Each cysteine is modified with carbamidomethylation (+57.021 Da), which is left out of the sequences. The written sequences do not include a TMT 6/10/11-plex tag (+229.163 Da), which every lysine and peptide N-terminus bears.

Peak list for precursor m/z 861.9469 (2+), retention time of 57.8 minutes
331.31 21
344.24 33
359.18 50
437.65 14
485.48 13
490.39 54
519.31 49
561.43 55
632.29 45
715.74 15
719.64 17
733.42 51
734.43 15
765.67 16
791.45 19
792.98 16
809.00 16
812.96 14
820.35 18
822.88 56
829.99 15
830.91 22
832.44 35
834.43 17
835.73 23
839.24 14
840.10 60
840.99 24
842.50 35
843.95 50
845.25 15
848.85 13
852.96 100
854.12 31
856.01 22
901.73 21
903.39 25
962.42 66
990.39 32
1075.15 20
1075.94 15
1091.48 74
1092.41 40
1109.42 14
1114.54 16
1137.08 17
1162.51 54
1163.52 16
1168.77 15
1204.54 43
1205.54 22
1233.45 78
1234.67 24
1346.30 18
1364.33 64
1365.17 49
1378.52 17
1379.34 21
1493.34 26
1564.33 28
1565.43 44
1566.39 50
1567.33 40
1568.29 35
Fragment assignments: 331.31 = a1+ | 359.18 = b1+ | 490.39 = b2+ | 519.31 = y5+ | 561.43 = b3+ | 632.29 = b4+ | 733.42 = b5+ | 734.43 = b5+ 13C | 820.35 = b6+ | 832.44 = y8+ | 852.96 = p-H2O++ | 903.39 = y9+ | 962.42 = b8+ | 990.39 = y10+ | 1091.48 = y11+ | 1092.41 = y11+ 13C | 1162.51 = y12+ | 1163.52 = y12+ 13C | 1204.54 = b10+ | 1205.54 = b10+ 13C | 1233.45 = y13+
Best match: EMAATSAAIEAATTR, leaning, 75%; or EMAATSAAIETATAR, doubtful, 25%
More than one sequence is compatible with the scan.
Observed mass: 1721.879 Da

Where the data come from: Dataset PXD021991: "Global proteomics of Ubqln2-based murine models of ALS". Species listed for the study: Homo sapiens and Mus musculus. The sample: material: hippocampus; tmt channels: Ubqln2 knockout and wild type littermates mixed; method: TMT10-plex SPS-MS3, Orbitrap Fusion; fraction: 1. The proteins had been digested by trypsin. The peptide ions were fragmented by CID. The fragment scans are low resolution (about ±0.5 m/z).